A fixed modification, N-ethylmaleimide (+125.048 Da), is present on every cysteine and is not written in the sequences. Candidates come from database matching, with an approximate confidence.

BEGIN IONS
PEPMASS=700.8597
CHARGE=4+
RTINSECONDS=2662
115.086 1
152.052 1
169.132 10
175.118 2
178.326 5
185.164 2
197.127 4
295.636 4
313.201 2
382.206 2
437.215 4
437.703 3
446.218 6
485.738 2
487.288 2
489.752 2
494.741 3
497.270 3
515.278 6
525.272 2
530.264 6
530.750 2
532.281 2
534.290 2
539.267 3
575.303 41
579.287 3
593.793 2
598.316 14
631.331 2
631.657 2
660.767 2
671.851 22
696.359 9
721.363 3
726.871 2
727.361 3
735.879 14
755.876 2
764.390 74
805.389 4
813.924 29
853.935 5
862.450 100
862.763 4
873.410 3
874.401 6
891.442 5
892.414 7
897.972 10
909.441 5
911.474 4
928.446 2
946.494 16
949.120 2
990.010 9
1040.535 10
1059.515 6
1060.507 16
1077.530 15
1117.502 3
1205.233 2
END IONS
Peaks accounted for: 175.118 -> y1, 911.474 -> y9, 534.290 -> y10++, 598.316 -> y12++, 671.851 -> y13++, 735.879 -> y14++, 764.390 -> y15++, 813.924 -> y16++, 862.450 -> y17++, 575.303 -> y17+++, 897.972 -> y18++, 946.494 -> y19++, 631.331 -> y19+++, 990.010 -> y20++, 1040.535 -> y21++, 721.363 -> b7, 909.441 -> b9, 1077.530 -> b11, 539.267 -> b11++, 726.871 -> y14-H2O++, 727.361 -> y14-NH3++, 755.876 -> y15-NH3++, 853.935 -> y17-NH3++, 295.636 -> b6-H2O++, 805.389 -> b8-NH3, 892.414 -> b9-NH3, 446.218 -> b9-H2O++, 494.741 -> b10-H2O++, 1059.515 -> b11-H2O, 1060.507 -> b11-NH3, 530.264 -> b11-H2O++, 530.750 -> b11-NH3++, 579.287 -> b12-NH3++, 696.359 -> precursor-H2O++++, 169.132 -> internal PV-CO, 197.127 -> internal PV, 382.206 -> internal PVGQ
Match: QSTGPHLTSPAPVGQFGARPASPAQGQR [99%]
Formula: C120H190N40O38
Stretches of unproven order: Q1-L7, G17-A18, P20-Q27

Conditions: Species listed for the study: Yarrowia lipolytica and Rhodotorula toruloides. Recorded for this sample: strain: IFO0880; material: cells; method: label-free data-dependent acquisition, Orbitrap Fusion Lumos. Digestion protease: trypsin. Fragmentation was carried out by HCD.